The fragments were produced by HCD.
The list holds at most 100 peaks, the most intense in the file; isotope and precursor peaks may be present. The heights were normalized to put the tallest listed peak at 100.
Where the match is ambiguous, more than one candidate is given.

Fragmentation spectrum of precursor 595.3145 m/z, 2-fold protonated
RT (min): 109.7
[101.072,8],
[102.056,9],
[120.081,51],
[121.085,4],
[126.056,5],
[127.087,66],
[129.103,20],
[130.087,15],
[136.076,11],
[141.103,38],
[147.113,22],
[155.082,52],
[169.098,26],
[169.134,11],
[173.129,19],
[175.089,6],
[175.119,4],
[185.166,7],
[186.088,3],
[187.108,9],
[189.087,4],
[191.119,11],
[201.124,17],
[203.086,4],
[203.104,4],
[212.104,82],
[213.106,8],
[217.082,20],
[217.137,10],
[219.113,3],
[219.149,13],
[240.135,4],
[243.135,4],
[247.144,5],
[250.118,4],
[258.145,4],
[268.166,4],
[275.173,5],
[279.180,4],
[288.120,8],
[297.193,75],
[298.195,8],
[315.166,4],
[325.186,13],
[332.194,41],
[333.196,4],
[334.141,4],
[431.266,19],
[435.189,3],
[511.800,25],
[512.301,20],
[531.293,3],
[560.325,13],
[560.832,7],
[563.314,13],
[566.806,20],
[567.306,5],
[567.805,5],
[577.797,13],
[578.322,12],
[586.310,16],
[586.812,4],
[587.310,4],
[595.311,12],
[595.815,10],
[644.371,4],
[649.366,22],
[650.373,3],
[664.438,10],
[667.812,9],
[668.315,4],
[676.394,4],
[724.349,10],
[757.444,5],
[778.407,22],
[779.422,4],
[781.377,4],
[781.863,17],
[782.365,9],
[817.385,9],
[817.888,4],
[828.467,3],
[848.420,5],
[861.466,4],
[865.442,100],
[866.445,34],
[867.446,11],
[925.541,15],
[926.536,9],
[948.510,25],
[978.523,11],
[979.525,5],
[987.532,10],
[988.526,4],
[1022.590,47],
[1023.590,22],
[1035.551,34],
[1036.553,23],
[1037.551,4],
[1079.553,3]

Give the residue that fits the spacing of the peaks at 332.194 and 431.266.
Measured gap 99.072 versus residue mass 99.068: a match to valine (V).

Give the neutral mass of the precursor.
1188.614 Da, which is the difference m/z − 1.00728 multiplied by 2.

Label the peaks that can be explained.
147.113 (y1), 275.173 (y2), 332.194 (y3), 431.266 (y4), 578.322 (y5), 649.366 (y6), 778.407 (y7), 865.442 (y8), 978.523 (y9), 1035.551 (y10), 566.806 (y11++), 155.082 (b2), 212.104 (b3), 325.186 (b4), 129.103 (y1-H2O), 130.087 (y1-NH3), 258.145 (y2-NH3), 315.166 (y3-NH3), 848.420 (y8-NH3), 127.087 (a2), 297.193 (a4), 586.310 (precursor-H2O++), 595.311 (precursor++), 173.129 (LS-CO internal), 186.088 (GQ internal), 189.087 (SQ[Deamidated]-CO internal), 191.119 (AF-CO internal), 201.124 (LS internal), 217.082 (SQ[Deamidated] internal), 219.113 (AF internal), 219.149 (FV-CO internal), 247.144 (FV internal), 268.166 (PGL internal), 288.120 (SQ[Deamidated]A internal), 435.189 (SQ[Deamidated]AF internal), 101.072 (imm. Q), 120.081 (imm. F), 121.085 (imm. F iso1), 213.106 (b3 iso1), 298.195 (a4 iso1), 333.196 (y3 iso1), 567.306 (y11++ iso1), 567.805 (y11++ iso2), 586.812 (precursor-H2O++ iso1), 587.310 (precursor-H2O++ iso2), 595.815 (precursor++ iso1), 650.373 (y6 iso1), 866.445 (y8 iso1), 867.446 (y8 iso2), 979.525 (y9 iso1), 1036.553 (y10 iso1), 1037.551 (y10 iso2)

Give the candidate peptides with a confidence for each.
- GPGLSQ[Deamidated]AFVGQK [0.99]

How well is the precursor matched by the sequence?
From the calculated m/z, 595.3142, an error of +0.5 ppm follows.

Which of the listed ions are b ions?
b2, b3 and b4.

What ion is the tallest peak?
Ion: y8. m/z: 865.442. Corresponds to the last 8 residues (SQAFVGQK), charge 1+.